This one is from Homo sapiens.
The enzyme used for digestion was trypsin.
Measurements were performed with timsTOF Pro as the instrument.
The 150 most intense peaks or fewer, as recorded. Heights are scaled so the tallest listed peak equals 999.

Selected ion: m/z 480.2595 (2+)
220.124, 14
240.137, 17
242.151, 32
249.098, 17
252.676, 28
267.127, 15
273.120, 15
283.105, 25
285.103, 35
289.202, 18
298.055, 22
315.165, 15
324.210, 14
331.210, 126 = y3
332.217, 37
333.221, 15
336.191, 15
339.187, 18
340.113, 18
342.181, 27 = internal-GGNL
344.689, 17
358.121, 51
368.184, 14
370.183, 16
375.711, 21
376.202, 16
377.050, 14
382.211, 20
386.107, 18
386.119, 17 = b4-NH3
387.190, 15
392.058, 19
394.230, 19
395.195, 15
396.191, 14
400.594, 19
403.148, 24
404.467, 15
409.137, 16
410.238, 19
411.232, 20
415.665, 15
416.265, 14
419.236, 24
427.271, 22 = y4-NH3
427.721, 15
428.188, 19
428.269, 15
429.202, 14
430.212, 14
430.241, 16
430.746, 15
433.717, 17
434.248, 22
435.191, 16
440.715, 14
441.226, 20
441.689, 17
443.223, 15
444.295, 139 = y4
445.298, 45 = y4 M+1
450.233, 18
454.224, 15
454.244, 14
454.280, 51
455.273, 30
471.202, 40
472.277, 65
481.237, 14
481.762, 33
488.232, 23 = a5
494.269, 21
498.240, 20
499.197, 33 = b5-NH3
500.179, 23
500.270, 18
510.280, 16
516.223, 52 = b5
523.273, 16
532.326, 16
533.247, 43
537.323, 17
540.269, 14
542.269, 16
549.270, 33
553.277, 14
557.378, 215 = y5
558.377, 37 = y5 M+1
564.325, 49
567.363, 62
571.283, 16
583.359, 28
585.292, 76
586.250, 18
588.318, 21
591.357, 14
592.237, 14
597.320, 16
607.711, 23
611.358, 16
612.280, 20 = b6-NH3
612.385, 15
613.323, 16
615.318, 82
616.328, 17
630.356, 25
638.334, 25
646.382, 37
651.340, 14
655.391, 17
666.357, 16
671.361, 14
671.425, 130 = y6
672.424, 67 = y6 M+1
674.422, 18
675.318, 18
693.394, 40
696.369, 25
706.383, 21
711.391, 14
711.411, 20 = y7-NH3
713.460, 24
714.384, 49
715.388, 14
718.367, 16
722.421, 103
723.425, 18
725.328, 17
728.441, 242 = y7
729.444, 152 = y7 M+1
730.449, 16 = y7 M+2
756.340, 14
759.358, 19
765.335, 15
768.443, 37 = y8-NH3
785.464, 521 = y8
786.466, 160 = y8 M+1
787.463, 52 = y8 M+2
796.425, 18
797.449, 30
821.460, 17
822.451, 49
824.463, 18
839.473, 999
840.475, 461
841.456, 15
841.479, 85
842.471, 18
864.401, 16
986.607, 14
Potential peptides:
- C(pam)GGNLLGVR [almost certain, 99%]
Mods: propionamide on C1
Chemical formula: C39H70N14O12S
Precursor error: +2.7 ppm
Share of listed intensity explained: 33%
Protein match: Aggrecan core protein (ACAN, P16112)
Residues: 318-326
Protein's organism: Homo sapiens
Neutral mass: 958.504 Da
Peptide ends: one end was not made by the enzyme